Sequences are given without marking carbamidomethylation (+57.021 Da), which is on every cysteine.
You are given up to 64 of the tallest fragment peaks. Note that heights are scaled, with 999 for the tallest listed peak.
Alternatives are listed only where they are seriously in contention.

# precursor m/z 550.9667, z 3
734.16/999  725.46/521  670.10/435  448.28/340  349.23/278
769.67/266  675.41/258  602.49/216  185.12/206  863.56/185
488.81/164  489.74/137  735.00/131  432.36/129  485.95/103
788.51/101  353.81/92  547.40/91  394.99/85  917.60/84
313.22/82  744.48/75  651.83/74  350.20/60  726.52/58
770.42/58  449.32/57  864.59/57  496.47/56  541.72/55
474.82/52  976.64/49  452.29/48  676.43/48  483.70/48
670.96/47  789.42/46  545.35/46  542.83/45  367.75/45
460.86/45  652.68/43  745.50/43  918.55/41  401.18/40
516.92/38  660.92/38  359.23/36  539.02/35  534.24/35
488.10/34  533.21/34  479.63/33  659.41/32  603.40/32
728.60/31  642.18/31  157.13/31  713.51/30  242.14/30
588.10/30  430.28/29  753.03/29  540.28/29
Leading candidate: LAQGGHGIEIQVVSDK 99%
Chemical formula: C71H119N21O24
Monoisotopic mass: 1649.8737 Da
Error: +2.8 ppm
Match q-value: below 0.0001
Precursor neutral mass: 1649.878 Da
Labelled peaks:
349.23: y3
448.28: y4
547.40: y5
675.41: y6
788.51: y7
394.99: y7²⁺
917.60: y8
670.10: y13²⁺
734.16: y14²⁺
769.67: y15²⁺
185.12: b2
313.22: b3
367.75: b8²⁺
863.56: b9
432.36: b9²⁺
976.64: b10
488.81: b10²⁺
602.49: b12²⁺
753.03: b15²⁺
430.28: y4-H2O
350.20: y3 M+1
449.32: y4 M+1
676.43: y6 M+1
789.42: y7 M+1
864.59: b9 M+1
918.55: y8 M+1

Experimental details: Species of origin: Cutibacterium granulosum DSM 20700. Protease for the digest: trypsin. Precursors were fragmented using CID; instrument: Orbitrap Fusion Lumos. Fragments were measured at unit resolution, so match them within 0.5 m/z.